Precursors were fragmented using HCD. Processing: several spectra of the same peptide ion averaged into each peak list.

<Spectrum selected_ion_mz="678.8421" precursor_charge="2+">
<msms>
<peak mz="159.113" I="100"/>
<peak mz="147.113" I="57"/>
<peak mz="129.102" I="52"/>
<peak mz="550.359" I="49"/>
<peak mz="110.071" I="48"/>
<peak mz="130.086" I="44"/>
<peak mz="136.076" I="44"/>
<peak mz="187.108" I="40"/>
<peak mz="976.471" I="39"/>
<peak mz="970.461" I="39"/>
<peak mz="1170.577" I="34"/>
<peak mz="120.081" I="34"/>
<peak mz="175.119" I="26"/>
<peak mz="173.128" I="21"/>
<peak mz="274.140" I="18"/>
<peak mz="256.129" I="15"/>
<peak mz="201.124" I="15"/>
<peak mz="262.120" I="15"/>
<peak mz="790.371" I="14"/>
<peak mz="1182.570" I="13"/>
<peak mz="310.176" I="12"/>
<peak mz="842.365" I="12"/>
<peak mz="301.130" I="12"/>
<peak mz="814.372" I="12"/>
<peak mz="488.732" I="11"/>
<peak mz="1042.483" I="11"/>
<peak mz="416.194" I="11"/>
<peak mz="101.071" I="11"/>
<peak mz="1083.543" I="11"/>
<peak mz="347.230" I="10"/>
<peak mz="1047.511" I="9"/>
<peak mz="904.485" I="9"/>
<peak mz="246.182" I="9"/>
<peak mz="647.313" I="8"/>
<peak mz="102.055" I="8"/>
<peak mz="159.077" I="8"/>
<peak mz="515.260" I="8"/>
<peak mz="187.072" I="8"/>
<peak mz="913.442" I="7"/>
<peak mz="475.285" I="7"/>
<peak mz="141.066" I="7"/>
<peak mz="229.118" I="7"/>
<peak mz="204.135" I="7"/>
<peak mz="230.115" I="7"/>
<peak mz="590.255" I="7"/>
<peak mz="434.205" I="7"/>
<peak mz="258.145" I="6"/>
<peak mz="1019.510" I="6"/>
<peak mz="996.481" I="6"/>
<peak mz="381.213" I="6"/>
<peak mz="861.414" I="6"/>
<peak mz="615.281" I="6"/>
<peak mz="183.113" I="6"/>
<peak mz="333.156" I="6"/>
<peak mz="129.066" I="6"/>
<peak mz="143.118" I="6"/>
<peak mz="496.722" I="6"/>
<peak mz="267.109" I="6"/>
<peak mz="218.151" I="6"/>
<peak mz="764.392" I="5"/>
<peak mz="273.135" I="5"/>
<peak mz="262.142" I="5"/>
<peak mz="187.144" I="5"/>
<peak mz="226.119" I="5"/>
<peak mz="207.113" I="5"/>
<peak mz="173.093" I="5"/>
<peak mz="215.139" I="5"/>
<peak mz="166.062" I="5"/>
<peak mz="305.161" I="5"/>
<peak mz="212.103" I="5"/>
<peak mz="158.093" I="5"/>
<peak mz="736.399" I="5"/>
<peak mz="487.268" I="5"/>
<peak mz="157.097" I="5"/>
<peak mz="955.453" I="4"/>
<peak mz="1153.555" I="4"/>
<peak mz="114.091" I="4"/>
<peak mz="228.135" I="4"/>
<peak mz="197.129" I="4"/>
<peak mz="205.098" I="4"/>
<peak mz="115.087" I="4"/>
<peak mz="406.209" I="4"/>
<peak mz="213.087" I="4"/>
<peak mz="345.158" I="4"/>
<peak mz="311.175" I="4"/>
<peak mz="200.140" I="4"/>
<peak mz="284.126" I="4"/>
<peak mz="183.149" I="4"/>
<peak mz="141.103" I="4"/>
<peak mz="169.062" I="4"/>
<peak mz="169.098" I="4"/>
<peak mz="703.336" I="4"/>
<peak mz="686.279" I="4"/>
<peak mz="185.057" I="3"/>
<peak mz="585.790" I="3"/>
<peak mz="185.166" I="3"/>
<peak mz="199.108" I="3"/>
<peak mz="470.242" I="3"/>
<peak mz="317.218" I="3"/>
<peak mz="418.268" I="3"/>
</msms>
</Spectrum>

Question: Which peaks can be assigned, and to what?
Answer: 159.113: a2, 147.113: y1, 129.102: y1-H2O, 130.086: y1-NH3, 136.076: Imm-Y, 187.108: b2, 976.471: b10, 970.461: y9, 1170.577: y11, 173.128: int. SL-CO, 274.140: b3, 256.129: b3-H2O, 201.124: int. SL, 310.176: y2, 814.372: y7, 101.071: Imm-Q, 1083.543: y10, 1047.511: b11, 913.442: y8, 258.145: int. SLG, 1019.510: a11, 381.213: y3, 615.281: y5, 183.113: int. SL-H2O, 226.119: int. QP, 157.097: int. GV, 1153.555: y11-NH3, 228.135: int. GVA, 311.175: y2 isotope, 169.098: b2-H2O, 585.790: y11(2+)

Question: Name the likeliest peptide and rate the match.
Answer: SVSLGVAQPDAYK, carrying a sodium ion in place of a proton (+21.982 Da) at an undetermined site (prob. 99%)